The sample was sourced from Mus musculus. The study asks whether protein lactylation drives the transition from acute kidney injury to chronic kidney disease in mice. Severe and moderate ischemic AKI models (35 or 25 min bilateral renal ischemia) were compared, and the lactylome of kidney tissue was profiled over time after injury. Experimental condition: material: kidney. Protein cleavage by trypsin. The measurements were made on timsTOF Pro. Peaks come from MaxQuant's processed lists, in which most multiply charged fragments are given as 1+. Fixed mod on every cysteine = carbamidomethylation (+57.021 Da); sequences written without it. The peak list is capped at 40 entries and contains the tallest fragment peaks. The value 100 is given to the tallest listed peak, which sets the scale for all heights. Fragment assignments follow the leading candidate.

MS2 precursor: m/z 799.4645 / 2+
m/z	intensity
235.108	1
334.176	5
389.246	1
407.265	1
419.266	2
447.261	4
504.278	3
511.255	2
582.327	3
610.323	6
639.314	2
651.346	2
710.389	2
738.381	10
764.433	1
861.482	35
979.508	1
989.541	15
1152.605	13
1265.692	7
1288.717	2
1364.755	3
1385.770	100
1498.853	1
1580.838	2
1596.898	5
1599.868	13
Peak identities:
407.265,b4
504.278,int. IFKD
979.508,y7
1288.717,y10
1385.770,y11
1498.853,y12
Top candidate: VLPPVIFKDENLK(hib)
Chance of being right: 0.25
Alternative assignments: VLPPVIFK(hib)DENLK (0.10)
Too few site-determining ions to place the modification firmly.